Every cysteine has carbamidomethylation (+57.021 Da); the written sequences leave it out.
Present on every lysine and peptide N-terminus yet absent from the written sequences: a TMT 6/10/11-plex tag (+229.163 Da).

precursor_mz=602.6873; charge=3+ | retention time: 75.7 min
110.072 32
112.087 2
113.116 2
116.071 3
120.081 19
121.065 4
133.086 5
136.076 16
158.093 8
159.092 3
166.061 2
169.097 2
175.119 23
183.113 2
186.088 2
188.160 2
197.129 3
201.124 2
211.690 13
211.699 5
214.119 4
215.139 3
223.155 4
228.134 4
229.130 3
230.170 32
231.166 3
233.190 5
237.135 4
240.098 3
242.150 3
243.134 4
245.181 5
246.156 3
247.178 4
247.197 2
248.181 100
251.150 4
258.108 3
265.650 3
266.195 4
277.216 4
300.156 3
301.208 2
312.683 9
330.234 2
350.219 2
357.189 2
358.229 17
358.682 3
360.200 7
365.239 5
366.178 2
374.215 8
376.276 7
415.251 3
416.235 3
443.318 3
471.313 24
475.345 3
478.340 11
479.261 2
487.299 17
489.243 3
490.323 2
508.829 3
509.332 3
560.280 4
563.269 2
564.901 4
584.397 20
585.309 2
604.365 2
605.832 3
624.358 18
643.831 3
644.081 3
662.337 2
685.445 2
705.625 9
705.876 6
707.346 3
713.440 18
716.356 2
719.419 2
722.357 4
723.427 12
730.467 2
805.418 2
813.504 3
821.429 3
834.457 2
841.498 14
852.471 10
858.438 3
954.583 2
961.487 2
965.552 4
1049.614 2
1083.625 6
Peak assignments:
* 175.119 = y1 +R
* 246.156 = y2 +A
* 374.215 = y3 +Q
* 487.299 = y4 +I
* 624.358 = y5 +H
* 312.683 = y5++
* 723.427 = y6 +V
* 852.471 = y7 +E
* 965.552 = y8 +L
* 358.229 = b1 +Q
* 471.313 = b2 +L
* 584.397 = b3 +I
* 713.440 = b4 +E
* 841.498 = b5 +Q
* 954.583 = b6 +L
* 1083.625 = b7 +E
* 158.093 = y1-NH3
* 229.130 = y2-NH3
* 357.189 = y3-NH3
* 834.457 = y7-H2O
* 330.234 = a1
* 443.318 = a2
* 685.445 = a4
* 813.504 = a5
* 350.219 = VHI internal
* 366.178 = EVH internal
* 479.261 = LEVH internal
* 110.072 = imm H
* 112.087 = imm R-NH3
* 230.170 = tag ion
ID: QLIEQLEVHIQAR, firm
Modifications: only the fixed ones
Elemental formula: C77[13C]4H137N22[15N]O23
Calculated mass: 1805.0362 Da
Mass error: +2.1 ppm
Explained intensity: 45%
Protein match: Uncharacterized protein (Synpcc7942_0013, Q31SC4)
Residues: 123-135
Taxon: Synechococcus elongatus
Precursor neutral mass: 1805.040 Da

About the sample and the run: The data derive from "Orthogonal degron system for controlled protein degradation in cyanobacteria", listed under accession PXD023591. Species sampled: Synechococcus elongatus PCC 7942 = FACHB-805. Sample details: strain: PCC 7942; method: TMT labelling, nanoLC-MS/MS Q Exactive HF-X, HCD DDA; mixed conditions: uninduced, 2 h induced, 4 h induced degron system (3 replicates each). The digestion used trypsin.